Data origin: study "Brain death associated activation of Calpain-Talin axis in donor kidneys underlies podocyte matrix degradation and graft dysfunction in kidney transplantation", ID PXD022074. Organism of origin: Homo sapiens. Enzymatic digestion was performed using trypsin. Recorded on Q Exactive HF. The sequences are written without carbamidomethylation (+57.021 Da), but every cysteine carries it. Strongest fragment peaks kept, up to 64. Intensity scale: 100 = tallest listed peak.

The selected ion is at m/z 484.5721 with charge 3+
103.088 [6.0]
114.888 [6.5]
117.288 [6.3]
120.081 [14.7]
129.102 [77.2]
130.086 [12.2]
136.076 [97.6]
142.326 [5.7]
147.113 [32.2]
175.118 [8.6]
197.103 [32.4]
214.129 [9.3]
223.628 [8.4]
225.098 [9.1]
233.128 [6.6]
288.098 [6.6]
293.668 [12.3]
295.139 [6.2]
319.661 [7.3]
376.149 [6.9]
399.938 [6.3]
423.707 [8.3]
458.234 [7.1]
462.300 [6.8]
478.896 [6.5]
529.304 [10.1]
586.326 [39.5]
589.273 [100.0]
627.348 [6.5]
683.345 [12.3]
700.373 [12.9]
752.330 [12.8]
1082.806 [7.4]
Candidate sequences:
#1 GRPYDYNGPREK, probability 99%
PTMs: none | Molecular formula: C63H94N20O20 | Monoisotopic mass: 1450.6953 Da | Precursor error: -0.6 ppm | Bonds covered: 6 of 11 | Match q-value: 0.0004 | Protein: Protein disulfide-isomerase A4 (PDIA4, P13667) | Species: Homo sapiens | Neutral mass: 1450.694 Da | Residues the ladder does not order: G1-R2, P3-D5, P9-E11
Marked peaks: 129.102: y1-H2O, 130.086: y1-NH3, 136.076: imm. Y, 147.113: y1, 197.103: b2-NH3, 214.129: b2, 293.668: y5++, 295.139: b5++, 376.149: internal-PYD, 423.707: y7-NH3++, 478.896: precursor-NH3+++, 529.304: y4, 586.326: y5, 589.273: b5, 683.345: y6-NH3, 700.373: y6, 752.330: b6